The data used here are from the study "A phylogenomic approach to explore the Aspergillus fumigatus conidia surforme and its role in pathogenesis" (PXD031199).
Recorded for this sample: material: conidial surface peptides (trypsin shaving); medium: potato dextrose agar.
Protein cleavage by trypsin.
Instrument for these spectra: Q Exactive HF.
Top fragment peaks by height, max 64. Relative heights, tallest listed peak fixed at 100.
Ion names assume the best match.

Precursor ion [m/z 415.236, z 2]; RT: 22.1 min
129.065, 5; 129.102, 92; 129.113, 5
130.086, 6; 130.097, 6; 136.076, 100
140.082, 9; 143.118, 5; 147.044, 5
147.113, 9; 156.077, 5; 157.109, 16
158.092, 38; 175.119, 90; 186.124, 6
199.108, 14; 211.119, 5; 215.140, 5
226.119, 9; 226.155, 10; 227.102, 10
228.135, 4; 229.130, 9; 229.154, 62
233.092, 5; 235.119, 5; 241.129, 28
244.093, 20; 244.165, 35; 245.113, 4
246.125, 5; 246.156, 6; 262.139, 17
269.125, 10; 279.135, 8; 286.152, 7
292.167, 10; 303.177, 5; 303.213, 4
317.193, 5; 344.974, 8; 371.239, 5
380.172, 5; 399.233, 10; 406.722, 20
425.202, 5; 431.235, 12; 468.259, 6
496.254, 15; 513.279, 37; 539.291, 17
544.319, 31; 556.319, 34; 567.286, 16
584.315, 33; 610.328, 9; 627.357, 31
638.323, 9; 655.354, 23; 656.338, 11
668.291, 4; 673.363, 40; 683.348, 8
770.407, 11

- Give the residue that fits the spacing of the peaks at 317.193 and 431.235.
  Here the gap is 114.042, a match for asparagine (N) with its residue mass of 114.043.

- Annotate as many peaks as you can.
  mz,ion
175.119,y1
673.363,y6
158.092,y1-NH3
513.279,b4
556.319,a5
584.315,b5
544.319,y5
627.357,a6
655.354,b6
406.722,precursor-NH3^2
567.286,b5-NH3
157.109,y1-H2O
496.254,b4-NH3
431.235,y4
656.338,y6-NH3
269.125,b2-NH3
399.233,b3
229.130,y2-NH3
638.323,b6-NH3
286.152,b2
246.156,y2
317.193,y3
129.113,a1
371.239,a3

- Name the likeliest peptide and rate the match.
  RELNAAR
Confidence: high
Other possibilities: -

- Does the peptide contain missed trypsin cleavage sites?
  Uncut after R1; total 1.

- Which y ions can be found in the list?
  y1, y2, y3, y4, y5 and y6.